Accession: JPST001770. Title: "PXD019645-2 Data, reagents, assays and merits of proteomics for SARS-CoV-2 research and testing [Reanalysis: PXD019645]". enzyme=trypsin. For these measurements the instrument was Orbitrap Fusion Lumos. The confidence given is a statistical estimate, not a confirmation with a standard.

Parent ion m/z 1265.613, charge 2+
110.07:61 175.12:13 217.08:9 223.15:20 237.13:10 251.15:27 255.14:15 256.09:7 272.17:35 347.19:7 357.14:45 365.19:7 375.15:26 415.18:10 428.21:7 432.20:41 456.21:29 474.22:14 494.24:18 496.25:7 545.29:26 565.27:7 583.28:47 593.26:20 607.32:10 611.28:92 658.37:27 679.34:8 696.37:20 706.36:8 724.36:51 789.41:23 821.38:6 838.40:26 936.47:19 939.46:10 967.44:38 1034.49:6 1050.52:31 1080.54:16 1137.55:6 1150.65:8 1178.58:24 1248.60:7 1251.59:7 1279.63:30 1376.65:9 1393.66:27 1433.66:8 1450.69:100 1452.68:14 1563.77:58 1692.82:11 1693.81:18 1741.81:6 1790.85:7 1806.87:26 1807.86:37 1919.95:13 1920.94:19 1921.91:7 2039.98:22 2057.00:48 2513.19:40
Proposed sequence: DTGTVHLNELGNTQNFMLLC(cam)PR
Probability correct: 99%
Modifications: carbamidomethylation on C20 | Calculated mass: 2529.2104 Da | Intensity explained: 90% | Bonds covered: 19 of 21 | Order taken from the database: D1-T2, G3-T4
Fragment annotation: immonium H at 110.07, y1 at 175.12, b2 at 217.08, int. HL-CO at 223.15, int. VH at 237.13, int. HL at 251.15, y2-NH3 at 255.14, b3-H2O at 256.09, y2 at 272.17, b4-H2O at 357.14, int. HLN at 365.19, b4 at 375.15, y3-NH3 at 415.18, y3 at 432.20, b5-H2O at 456.21, b5 at 474.22, int. HLNE at 494.24, y4 at 545.29, a6 at 583.28, b6-H2O at 593.26, b6 at 611.28, y5 at 658.37, a7 at 696.37, b7-H2O at 706.36, b7 at 724.36, y6 at 789.41, b8-NH3 at 821.38, b8 at 838.40, y7 at 936.47, a9 at 939.46, b9 at 967.44, y8 at 1050.52, b10 at 1080.54, b11 at 1137.55, y9 at 1178.58, b12 at 1251.59, y10 at 1279.63, y11-NH3 at 1376.65, y11 at 1393.66, y12-NH3 at 1433.66, y12 at 1450.69, y13 at 1563.77, y14 at 1692.82, y14 iso1 at 1693.81, b16 at 1741.81, y15 at 1806.87, y15 iso1 at 1807.86, y16 at 1919.95, y17-NH3 at 2039.98, y17 at 2057.00